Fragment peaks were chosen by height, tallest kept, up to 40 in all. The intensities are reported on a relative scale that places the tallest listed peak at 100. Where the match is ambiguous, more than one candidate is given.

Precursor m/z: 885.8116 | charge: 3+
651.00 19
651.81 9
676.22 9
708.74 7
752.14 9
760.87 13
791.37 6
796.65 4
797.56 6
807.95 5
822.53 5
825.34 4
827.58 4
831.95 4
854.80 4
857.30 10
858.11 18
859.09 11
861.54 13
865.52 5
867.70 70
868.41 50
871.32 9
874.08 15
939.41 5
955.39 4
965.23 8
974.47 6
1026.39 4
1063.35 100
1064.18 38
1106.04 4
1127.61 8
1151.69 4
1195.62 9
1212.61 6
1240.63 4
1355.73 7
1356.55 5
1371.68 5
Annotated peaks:
y13++: 651.00
y14++: 708.74
y22+++: 752.14
b9: 939.41
y19++: 965.23
y10: 974.47
b10: 1026.39
y21++: 1063.35
y22++: 1127.61
a12: 1212.61
b12: 1240.63
b13: 1355.73
b13 M+1: 1356.55
Candidate: SGEEKPVVISVDDGIRPGTTLASLSK
Estimated confidence: 0.90
Precursor mass error: +0.1 ppm
Matched intensity: 35%
Bonds covered: 8 of 25
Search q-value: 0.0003
Protein match: acetyl-CoA C-acyltransferase (KP509_30G046000, A0A8T2R3L7)
Residues: 246-271
Taxon: Ceratopteris richardii
Residues whose order the peaks leave open: S1-E4, P6-V7, V8-I9, V11-D12, G14-R16, P17-K26

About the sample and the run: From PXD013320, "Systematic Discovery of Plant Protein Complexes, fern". Organism: Ceratopteris richardii. Experimental condition: run type: fraction series; material: frond extract; extract: native extract, size exclusion chromatography. The digestion used trypsin. The experiment used Orbitrap Fusion as its mass spectrometer. Low-resolution MS/MS; allow 0.5 m/z on fragment masses.